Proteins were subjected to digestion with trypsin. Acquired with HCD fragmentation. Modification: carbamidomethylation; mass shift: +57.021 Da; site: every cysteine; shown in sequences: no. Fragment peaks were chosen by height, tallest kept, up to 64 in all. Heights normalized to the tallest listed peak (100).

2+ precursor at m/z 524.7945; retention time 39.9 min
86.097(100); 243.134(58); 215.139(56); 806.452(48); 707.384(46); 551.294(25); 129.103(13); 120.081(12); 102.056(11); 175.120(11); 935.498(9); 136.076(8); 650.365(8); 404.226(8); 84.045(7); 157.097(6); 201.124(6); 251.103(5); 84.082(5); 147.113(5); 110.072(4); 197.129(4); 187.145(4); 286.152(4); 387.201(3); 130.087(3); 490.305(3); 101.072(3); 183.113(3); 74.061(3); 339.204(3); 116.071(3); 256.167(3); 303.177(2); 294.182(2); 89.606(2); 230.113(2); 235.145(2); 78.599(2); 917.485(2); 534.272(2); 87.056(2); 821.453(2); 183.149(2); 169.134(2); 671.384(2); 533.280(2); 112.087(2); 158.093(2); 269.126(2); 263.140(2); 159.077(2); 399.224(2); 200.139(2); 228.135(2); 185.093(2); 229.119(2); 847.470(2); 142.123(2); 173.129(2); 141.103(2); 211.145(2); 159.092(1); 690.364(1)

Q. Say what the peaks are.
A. 175.120 -> y1 | 303.177 -> y2 | 404.226 -> y3 | 551.294 -> y4 | 650.365 -> y5 | 707.384 -> y6 | 806.452 -> y7 | 935.498 -> y8 | 243.134 -> b2 | 399.224 -> b4 | 158.093 -> y1-NH3 | 286.152 -> y2-NH3 | 387.201 -> y3-NH3 | 533.280 -> y4-H2O | 534.272 -> y4-NH3 | 690.364 -> y6-NH3 | 917.485 -> y8-H2O | 215.139 -> a2 | 129.103 -> int(VG-CO) | 157.097 -> int(VG) | 201.124 -> int(EV-CO) | 229.119 -> int(EV) | 230.113 -> int(TQ) | 256.167 -> int(VGV) | 74.061 -> T immonium | 84.045 -> E-H2O immonium | 86.097 -> L/I immonium | 101.072 -> Q immonium | 102.056 -> E immonium | 112.087 -> R-NH3 immonium | 120.081 -> F immonium

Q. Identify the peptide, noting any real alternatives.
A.
  LEVGVFTQR	near certain

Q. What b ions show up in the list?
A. b2 and b4.

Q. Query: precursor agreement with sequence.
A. Theory gives m/z 524.7929; the error is then +3.0 ppm.

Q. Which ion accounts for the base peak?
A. What appears at m/z 86.097 is L/I immonium, namely the immonium ion of leucine or isoleucine.

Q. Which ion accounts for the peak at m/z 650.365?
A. The ion y5 accounts for m/z 650.365: the last 5 residues (VFTQR), charge 1+.